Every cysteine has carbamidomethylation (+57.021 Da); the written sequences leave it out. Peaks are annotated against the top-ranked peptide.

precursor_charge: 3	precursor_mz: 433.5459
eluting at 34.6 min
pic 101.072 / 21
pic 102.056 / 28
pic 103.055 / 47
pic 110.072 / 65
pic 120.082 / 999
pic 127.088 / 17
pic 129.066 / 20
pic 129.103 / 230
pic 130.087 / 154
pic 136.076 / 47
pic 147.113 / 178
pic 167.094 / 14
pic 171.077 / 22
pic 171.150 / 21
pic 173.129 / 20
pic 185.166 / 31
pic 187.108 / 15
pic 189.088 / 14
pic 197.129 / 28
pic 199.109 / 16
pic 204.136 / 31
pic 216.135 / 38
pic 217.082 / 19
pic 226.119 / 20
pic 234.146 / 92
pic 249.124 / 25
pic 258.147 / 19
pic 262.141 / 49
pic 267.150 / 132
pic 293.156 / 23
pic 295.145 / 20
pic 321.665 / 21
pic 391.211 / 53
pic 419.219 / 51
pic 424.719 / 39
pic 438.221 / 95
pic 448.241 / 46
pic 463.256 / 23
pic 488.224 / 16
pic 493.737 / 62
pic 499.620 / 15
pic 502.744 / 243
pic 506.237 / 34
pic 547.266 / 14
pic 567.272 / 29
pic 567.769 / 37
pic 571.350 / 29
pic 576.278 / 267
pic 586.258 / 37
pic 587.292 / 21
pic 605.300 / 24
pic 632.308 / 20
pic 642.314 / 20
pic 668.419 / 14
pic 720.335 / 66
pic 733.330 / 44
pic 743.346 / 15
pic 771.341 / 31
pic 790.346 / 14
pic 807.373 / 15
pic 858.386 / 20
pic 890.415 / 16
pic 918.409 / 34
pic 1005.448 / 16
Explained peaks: y1 (147.113); y2 (234.146); y8(2+) (438.221); y9(2+) (502.744); y10(2+) (576.278); b2 (295.145); y1-H2O (129.103); y1-NH3 (130.087); y2-H2O (216.135); y9-H2O(2+) (493.737); y10-H2O(2+) (567.272); y10-NH3(2+) (567.769); a2 (267.150); internal FENR (547.266); Imm-Q (101.072); Imm-E (102.056); Imm-F (120.082)
Shortlist:
1. FFENRAN(deam)GQSK 0.95
Chemical formula: C56H83N17O19
Error: +8.3 ppm
Intensity explained: 67%
Bond coverage: 5 of 10

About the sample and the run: Source organism: Homo sapiens. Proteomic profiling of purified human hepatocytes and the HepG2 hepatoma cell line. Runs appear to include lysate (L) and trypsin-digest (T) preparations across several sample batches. Protease for the digest: trypsin. The experiment used HCD for fragmentation.